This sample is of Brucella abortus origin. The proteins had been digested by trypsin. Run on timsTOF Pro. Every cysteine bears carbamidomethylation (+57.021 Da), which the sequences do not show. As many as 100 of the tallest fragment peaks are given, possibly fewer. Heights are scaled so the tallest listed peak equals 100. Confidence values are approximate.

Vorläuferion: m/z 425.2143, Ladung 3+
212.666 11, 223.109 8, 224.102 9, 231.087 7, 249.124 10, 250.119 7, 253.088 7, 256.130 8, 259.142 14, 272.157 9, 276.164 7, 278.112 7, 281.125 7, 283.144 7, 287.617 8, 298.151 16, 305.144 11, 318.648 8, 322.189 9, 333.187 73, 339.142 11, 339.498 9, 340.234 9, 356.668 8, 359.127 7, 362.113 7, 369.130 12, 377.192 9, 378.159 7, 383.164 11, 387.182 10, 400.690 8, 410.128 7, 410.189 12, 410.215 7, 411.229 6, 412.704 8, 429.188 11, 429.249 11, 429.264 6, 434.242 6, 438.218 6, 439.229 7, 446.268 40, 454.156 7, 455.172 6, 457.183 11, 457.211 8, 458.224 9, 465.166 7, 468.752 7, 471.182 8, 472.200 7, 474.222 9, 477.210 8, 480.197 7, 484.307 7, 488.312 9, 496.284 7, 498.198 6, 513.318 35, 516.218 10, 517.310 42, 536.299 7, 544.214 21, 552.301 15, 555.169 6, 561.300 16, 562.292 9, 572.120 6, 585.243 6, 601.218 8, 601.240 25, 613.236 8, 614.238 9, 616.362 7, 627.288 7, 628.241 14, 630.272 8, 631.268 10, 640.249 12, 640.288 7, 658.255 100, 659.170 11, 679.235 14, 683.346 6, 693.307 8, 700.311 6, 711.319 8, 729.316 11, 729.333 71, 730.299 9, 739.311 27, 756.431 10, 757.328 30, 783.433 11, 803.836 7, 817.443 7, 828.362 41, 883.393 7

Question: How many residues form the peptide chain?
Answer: 13 residues in total.

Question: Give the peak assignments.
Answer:
y2: 276.164
y3: 333.187
y4: 446.268
y5: 517.310
y9: 817.443
b4: 457.183
b5: 544.214
b6: 601.240
b7: 658.255
b8: 757.328
b9: 828.362
y2-NH3: 259.142
y4-NH3: 429.249
y10-H2O^2+: 468.752
b7-H2O: 640.249
b8-H2O: 739.311
a4: 429.188
a5: 516.218
a8: 729.333
int(IGT): 272.157
int(HSGG): 339.142

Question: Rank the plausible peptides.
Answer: GFDHSGGVAIGTR [0.99]

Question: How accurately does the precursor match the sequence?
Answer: That is an error of 0.0 ppm, since the calculated m/z is 425.2143.

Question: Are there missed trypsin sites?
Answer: No missed cleavages.